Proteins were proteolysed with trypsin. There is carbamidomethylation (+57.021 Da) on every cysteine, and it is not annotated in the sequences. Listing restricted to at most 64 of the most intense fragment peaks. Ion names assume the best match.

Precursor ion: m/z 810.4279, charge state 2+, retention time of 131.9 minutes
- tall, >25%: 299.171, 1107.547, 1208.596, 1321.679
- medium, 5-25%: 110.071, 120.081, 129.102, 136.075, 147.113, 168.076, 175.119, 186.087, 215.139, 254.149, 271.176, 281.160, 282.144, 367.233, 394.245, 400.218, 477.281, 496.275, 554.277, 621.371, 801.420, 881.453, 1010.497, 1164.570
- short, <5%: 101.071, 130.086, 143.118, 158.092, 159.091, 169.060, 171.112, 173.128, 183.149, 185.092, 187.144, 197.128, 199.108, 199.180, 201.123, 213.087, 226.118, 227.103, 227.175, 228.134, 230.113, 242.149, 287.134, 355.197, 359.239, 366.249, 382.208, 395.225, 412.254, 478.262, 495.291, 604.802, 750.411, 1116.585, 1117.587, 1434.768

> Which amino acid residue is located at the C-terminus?
The residue is arginine (R).

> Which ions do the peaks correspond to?
175.119 -> y1, 359.239 -> y3, 621.371 -> y5, 750.411 -> y6, 881.453 -> y7, 1010.497 -> y8, 1107.547 -> y9, 554.277 -> y9^2, 1208.596 -> y10, 604.802 -> y10^2, 1321.679 -> y11, 1434.768 -> y12, 186.087 -> b2, 299.171 -> b3, 412.254 -> b4, 168.076 -> b2-H2O, 169.060 -> b2-NH3, 281.160 -> b3-H2O, 282.144 -> b3-NH3, 394.245 -> b4-H2O, 395.225 -> b4-NH3, 495.291 -> b5-H2O, 496.275 -> b5-NH3, 101.071 -> a1, 158.092 -> a2, 271.176 -> a3, 801.420 -> precursor-H2O^2, 143.118 -> internal GI-CO, 171.112 -> internal GI, 187.144 -> internal IT-CO, 197.128 -> internal IT-H2O, 199.108 -> internal TP, 199.180 -> internal II-CO, 215.139 -> internal IT, 227.103 -> internal PE, 227.175 -> internal II, 136.075 -> imm Y

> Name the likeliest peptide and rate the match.
QGIITPEMEYVAIR
Match probability: 99%
Not ruled out: none

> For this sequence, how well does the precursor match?
With a calculated m/z of 810.4267, the error comes to +1.5 ppm.

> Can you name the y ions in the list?
y1, y3, y5, y6, y7, y8, y9, y10, y11 and y12.

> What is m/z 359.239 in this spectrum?
m/z 359.239 represents y3, namely the last 3 residues (AIR), charge 1+.

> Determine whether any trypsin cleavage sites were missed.
There are none.